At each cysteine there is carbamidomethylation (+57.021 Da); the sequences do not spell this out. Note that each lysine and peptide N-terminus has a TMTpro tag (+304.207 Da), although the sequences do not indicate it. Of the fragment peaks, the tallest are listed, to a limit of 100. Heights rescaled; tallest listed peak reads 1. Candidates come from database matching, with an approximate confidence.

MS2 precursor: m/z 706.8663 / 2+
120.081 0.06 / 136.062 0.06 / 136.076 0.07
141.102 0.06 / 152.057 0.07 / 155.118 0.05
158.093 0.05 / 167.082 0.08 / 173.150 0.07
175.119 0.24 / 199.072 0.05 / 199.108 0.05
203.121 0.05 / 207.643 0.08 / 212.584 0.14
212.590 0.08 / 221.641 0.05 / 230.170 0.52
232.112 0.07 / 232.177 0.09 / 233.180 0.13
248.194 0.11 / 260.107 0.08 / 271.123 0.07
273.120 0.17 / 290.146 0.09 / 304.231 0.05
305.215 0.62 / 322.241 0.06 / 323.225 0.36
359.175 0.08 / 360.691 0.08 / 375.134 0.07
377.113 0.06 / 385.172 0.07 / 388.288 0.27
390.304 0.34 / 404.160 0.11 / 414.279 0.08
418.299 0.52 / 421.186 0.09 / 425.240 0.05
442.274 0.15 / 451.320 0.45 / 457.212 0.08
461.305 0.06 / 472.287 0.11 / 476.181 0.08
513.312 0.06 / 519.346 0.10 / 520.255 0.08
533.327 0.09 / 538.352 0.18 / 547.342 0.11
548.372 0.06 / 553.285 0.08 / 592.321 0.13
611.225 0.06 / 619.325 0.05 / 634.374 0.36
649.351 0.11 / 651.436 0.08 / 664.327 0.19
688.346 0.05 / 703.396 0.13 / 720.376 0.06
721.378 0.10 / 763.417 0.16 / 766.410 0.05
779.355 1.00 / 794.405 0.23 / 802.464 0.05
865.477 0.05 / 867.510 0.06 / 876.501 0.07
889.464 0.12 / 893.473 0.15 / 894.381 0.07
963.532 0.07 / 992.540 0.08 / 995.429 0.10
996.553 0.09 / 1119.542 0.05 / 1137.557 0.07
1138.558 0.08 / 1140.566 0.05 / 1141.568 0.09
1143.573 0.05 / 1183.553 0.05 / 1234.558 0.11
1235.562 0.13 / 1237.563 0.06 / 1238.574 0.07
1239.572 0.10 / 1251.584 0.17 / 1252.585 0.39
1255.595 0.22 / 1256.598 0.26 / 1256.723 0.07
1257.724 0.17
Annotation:
| m/z | ion |
|---|---|
| 290.146 | y2 |
| 421.186 | y3 |
| 520.255 | y4 |
| 619.325 | y5 |
| 779.355 | y6 |
| 894.381 | y7 |
| 995.429 | y8 |
| 418.299 | b1 |
| 519.346 | b2 |
| 634.374 | b3 |
| 794.405 | b4 |
| 893.473 | b5 |
| 992.540 | b6 |
| 273.120 | y2-17 |
| 404.160 | y3-17 |
| 390.304 | a1 |
| 766.410 | a4 |
| 865.477 | a5 |
| 359.175 | internal CVV |
| 375.134 | internal DCV |
| 377.113 | internal TDC |
| 476.181 | internal TDCV |
| 305.215 | cleaved tag |
Rank 1: LTDCVVMRD
Confidence: high
Also possible: nothing close
Elemental formula: C52[13C]7H102N14[15N]2O19S2
Precursor error: +4.0 ppm
Share of listed intensity explained: 35%
Bond coverage: 7 of 8
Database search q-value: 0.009
Precursor neutral mass: 1411.718 Da

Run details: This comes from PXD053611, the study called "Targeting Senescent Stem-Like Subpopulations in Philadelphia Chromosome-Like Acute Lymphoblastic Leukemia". In terms of species, the sample is from Mus musculus. The sample: run type: fraction series; material: leukemia cells from xenograft; health: CRLF2-rearranged Ph-like B-cell acute lymphoblastic leukemia; treatment: ruxolitinib in vivo; extract: TiO2 phosphopeptide enrichment; mixed channels: ruxolitinib 0, 3, 7, 28, 56 days in two xenograft models; fraction: 19. The protease here was trypsin. Tandem mass spectra were obtained on Q Exactive HF by means of HCD fragmentation.